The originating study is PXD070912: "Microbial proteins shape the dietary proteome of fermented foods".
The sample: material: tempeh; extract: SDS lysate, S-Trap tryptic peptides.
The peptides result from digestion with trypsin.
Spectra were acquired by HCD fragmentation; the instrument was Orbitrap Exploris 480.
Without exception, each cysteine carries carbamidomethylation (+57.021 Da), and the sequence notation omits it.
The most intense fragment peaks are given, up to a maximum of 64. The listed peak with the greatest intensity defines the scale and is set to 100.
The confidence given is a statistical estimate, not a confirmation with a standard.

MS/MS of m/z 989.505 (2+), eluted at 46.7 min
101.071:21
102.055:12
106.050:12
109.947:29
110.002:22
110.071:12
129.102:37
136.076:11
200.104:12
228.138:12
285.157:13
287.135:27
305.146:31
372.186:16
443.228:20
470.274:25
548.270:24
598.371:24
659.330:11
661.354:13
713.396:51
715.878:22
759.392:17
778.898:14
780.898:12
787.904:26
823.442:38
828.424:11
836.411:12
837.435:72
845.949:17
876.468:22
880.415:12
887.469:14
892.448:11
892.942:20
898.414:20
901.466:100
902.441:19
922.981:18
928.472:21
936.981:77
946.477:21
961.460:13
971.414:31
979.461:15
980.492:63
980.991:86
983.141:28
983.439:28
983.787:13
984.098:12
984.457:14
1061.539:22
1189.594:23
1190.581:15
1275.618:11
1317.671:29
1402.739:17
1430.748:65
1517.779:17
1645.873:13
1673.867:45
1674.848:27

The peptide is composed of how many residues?
The peptide has 18 residues.

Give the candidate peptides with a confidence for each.
AREIKDYGQQQISGVQAS, confident, 99%

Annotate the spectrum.
Q immonium	101.071
E immonium	102.055
y1	106.050
Y immonium	136.076
internal QA	200.104
internal GVQ	285.157
y3-H2O	287.135
y3	305.146
internal SGVQ	372.186
y5-H2O	443.228
b4	470.274
y6	548.270
b5	598.371
b11²⁺	659.330
y7	661.354
b6	713.396
b12²⁺	715.878
b13²⁺	759.392
b14-H2O²⁺	778.898
b14²⁺	787.904
b15-H2O²⁺	828.424
b15²⁺	837.435
b7	876.468
b16-NH3²⁺	892.942
b16²⁺	901.466
b17-NH3²⁺	928.472
b17²⁺	936.981
p-H2O²⁺	980.492
p-NH3²⁺	980.991
b9	1061.539
b10	1189.594
b11	1317.671
b12	1430.748
b13	1517.779
a15	1645.873
b15	1673.867

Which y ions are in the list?
y1, y3, y6 and y7.

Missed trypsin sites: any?
It contains 2, located after R2 and K5.

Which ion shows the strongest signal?
What appears at m/z 901.466 is b16²⁺, namely the first 16 residues (AREIKDYGQQQISGVQ), charge 2+.

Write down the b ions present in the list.
b4, b5, b6, b7, b9, b10, b11, b12, b13, b14, b15, b16 and b17.